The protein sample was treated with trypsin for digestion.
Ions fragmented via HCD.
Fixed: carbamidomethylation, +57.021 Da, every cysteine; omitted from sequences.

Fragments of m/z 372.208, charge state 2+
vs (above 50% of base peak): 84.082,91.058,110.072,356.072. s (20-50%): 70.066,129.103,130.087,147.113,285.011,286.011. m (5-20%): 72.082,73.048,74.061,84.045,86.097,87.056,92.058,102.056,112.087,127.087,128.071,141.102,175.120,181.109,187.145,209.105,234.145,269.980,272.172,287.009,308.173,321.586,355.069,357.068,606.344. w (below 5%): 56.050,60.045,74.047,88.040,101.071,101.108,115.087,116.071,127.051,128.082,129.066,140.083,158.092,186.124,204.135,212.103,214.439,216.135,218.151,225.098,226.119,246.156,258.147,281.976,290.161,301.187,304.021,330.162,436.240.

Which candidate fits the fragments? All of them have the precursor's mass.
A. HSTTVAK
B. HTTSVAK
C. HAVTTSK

Result: C, HAVTTSK. For the b and y ions, the match counts are 4 for A, 3 for B and 6 for C.

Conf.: 99%
Ions assigned: {"Imm-S": 60.05, "Imm-V": 72.08, "Imm-T": 74.06, "Imm-K-NH3": 84.08, "Imm-K": 101.11, "Imm-H": 110.07, "y1-H2O": 129.10, "y1-NH3": 130.09, "y1": 147.11, "a2": 181.11, "b2": 209.11, "y2-H2O": 216.14, "y2": 234.15, "b3-H2O": 290.16, "b3": 308.17, "y4": 436.24, "y6": 606.34}